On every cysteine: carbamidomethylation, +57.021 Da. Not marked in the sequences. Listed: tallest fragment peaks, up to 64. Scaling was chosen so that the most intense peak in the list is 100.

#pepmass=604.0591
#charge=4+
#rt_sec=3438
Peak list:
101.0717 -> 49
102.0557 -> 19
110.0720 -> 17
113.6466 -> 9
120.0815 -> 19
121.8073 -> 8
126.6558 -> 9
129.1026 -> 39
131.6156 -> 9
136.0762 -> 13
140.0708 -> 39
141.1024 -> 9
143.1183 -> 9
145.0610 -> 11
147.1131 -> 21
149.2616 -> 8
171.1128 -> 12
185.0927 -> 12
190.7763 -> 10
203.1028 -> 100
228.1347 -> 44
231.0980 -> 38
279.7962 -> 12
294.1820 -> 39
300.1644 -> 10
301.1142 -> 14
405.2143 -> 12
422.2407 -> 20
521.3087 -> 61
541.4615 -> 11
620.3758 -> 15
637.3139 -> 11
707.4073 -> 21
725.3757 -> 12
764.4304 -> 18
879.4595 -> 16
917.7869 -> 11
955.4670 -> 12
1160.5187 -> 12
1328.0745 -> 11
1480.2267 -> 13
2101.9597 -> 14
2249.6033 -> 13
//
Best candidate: TENNDHINLKVAGQDGSVVQFK
Chance of being right: 55%
Competing matches: TENNN[+0.9840]HINLKVAGQDGSVVQFK (confidence 10%); TENN[+0.9840]NHINLKVAGQDGSVVQFK (confidence 5%); TEN[+0.9840]NNHINLKVAGQDGSVVQFK (confidence 5%); something else (confidence 25%)
Marked peaks (top candidate): 101.0717 is imm Q | 102.0557 is imm E | 110.0720 is imm H | 120.0815 is imm F | 129.1026 is y1-18 | 143.1183 is internal VA-28 | 145.0610 is internal GS | 147.1131 is y1 | 171.1128 is internal VA | 203.1028 is a2 | 228.1347 is internal IN | 231.0980 is b2 | 294.1820 is y2 | 301.1142 is internal GQD | 405.2143 is y3-17 | 422.2407 is y3 | 521.3087 is y4 | 620.3758 is y5 | 707.4073 is y6 | 764.4304 is y7 | 879.4595 is y8

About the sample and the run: Sample source (organism): Homo sapiens. The sample: material: cells; method: Q Exactive LC-MS/MS. Fragmentation | HCD.